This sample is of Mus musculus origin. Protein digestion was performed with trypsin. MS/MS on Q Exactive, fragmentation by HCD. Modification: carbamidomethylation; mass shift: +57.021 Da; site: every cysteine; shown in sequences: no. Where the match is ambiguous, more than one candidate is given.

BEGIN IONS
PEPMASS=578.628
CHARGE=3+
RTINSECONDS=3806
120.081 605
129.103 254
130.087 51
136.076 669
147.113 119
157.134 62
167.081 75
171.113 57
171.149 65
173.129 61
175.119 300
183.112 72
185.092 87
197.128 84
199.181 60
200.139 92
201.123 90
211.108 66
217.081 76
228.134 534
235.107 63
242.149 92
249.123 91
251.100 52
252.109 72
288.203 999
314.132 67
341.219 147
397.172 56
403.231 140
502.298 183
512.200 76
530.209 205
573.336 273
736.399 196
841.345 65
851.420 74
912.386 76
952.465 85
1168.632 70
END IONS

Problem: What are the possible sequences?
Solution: LNIQPSETDYAVDIR (99%)

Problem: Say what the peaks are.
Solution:
m/z 288.203: y2
m/z 136.076: immonium Y
m/z 228.134: b2
m/z 175.119: y1
m/z 573.336: y5
m/z 530.209: int. PSETD
m/z 736.399: y6
m/z 502.298: y4
m/z 341.219: b3
m/z 403.231: y3
m/z 242.149: int. IQ
m/z 200.139: a2
m/z 185.092: int. PS
m/z 952.465: y8
m/z 217.081: int. SE
m/z 167.081: int. PS-H2O
m/z 851.420: y7
m/z 314.132: int. PSE
m/z 211.108: b2-NH3
m/z 235.107: int. YA
m/z 171.113: int. AV

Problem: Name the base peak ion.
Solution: For m/z 288.203, the assignment is y2: the last 2 residues (IR), charge 1+.